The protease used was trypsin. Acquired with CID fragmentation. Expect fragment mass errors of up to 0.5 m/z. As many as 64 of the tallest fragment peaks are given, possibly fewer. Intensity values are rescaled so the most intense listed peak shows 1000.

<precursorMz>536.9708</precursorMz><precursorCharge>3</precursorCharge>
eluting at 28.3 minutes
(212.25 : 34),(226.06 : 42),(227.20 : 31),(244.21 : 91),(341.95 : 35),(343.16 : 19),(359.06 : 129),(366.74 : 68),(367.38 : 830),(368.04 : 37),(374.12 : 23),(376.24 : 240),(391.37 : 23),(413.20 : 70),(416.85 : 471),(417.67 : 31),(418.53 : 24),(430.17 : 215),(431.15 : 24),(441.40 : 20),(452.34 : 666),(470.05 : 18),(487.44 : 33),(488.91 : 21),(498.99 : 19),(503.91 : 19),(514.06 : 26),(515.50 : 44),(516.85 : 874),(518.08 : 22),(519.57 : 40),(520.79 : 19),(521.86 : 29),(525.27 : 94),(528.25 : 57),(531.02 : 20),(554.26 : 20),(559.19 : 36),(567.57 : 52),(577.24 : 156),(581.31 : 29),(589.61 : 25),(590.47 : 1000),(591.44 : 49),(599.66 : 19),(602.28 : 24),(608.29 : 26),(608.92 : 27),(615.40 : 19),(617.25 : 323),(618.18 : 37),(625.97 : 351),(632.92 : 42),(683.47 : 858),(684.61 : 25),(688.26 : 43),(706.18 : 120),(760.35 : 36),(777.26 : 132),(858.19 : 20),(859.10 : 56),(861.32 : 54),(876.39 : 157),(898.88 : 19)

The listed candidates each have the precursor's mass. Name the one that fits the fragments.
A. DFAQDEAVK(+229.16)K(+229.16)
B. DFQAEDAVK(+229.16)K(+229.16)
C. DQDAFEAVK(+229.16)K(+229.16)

Option C: DQDAFEAVK(+229.16)K(+229.16). The matched b and y ions number 10 for A, 10 for B and 16 for C.

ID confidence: 99%
Identified fragments: b2-H2O = 226.06, b2 = 244.21, b3 = 359.06, y2++ = 367.38, y1 = 376.24, y3++ = 416.85, b4 = 430.17, b4 iso1 = 431.15, y4++ = 452.34, y5++ = 516.85, b5-H2O = 559.19, b5 = 577.24, y6++ = 590.47, b9++ = 617.25, y7++ = 625.97, y8++ = 683.47, b6-H2O = 688.26, b6 = 706.18, b7 = 777.26, b8 = 876.39